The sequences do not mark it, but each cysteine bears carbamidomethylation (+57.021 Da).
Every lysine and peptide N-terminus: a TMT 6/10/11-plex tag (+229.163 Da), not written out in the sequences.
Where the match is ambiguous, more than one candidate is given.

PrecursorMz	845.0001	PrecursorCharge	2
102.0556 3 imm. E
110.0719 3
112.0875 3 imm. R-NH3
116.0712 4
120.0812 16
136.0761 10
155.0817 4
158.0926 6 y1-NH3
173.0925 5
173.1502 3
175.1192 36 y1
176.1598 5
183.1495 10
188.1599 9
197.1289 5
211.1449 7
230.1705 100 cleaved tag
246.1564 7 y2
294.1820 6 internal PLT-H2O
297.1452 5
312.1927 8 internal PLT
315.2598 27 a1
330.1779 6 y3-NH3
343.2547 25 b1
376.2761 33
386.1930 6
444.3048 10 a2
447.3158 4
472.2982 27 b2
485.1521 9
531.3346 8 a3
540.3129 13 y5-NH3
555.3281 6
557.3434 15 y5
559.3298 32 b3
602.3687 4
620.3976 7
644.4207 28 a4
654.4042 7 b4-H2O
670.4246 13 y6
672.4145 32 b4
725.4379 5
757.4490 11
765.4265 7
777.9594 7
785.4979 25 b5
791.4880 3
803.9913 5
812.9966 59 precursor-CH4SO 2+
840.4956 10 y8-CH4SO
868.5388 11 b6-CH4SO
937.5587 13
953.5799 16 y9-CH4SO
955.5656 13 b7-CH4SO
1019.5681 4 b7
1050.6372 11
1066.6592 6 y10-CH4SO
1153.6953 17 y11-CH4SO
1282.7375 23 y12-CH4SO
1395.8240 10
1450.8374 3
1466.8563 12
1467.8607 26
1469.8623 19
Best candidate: IESILM[+15.9949]SLPLTAR (0.99)
Calculated monoisotopic mass: 1687.9745 Da; Error: +6.6 ppm; Bond coverage: 9 of 12; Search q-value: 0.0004; Organism: Mus musculus; Precursor neutral mass: 1687.986 Da; Residues whose order the peaks leave open: M6-S7, P9-T11

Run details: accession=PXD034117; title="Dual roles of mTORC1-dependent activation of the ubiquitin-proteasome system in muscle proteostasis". Material from Mus musculus was analysed. Conditions of this sample: material: skeletal muscle. Proteins were cut into peptides with trypsin. MS/MS acquired on Q Exactive HF.